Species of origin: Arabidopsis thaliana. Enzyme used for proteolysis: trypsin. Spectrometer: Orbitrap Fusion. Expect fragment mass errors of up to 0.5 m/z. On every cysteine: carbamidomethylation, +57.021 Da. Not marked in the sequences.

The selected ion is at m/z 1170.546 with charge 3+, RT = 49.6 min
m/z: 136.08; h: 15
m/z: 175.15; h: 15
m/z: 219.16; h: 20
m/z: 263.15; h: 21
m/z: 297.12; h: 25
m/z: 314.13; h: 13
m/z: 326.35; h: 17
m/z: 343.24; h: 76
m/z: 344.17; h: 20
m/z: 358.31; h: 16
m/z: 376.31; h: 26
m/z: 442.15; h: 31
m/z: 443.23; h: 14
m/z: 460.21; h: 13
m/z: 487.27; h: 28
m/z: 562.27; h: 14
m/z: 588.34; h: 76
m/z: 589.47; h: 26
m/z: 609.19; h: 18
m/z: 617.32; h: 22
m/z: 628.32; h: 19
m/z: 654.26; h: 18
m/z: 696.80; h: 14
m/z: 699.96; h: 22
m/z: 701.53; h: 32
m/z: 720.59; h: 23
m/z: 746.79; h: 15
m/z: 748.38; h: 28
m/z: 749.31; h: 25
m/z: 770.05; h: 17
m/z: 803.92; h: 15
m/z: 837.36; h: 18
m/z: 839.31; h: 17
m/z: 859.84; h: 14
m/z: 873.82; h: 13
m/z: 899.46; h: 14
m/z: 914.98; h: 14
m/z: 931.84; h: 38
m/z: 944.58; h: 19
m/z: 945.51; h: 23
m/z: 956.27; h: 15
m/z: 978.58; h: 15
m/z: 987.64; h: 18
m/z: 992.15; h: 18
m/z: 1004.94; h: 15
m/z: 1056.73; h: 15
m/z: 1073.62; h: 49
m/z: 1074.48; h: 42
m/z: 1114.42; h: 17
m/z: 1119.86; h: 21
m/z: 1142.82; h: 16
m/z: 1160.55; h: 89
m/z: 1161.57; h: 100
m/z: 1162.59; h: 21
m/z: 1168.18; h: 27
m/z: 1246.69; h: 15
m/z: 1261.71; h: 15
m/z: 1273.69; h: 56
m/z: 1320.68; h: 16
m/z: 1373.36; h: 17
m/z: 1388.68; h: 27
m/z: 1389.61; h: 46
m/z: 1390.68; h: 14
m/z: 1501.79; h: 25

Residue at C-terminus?
Arginine [R].

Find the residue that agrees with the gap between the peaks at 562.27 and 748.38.
A residue mass of 186.08, that of tryptophan (W), matches the observed gap of 186.11.

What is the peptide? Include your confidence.
  MSLDDWKPAQTFYYDFIDLSENEITGSPAR (99%)

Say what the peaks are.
{"y1": 175.15, "y3": 343.24, "y5": 487.27, "y6": 588.34, "y7": 701.53, "y9": 944.58, "y10": 1073.62, "y11": 1160.55, "y12": 1273.69, "y13": 1388.68, "y14": 1501.79, "b2": 219.16, "b5": 562.27, "b6": 748.38, "b15++": 931.84, "b16++": 1004.94, "b3-H2O": 314.13, "a8": 945.51, "immonium Y": 136.08, "y6 isotope": 589.47}

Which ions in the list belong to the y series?
y1, y3, y5, y6, y7, y9, y10, y11, y12, y13 and y14.

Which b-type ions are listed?
b2, b5, b6, b15 and b16.

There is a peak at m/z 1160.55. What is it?
The m/z 1160.55 peak is y11, meaning the last 11 residues (SENEITGSPAR), charge 1+.

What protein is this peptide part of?
Leucine-rich repeat-containing N-terminal plant-type domain-containing protein (C24_LOCUS3299, A0A5S9WLJ4), residues 411 to 440; the same sequence is also encoded elsewhere (other genes: 4).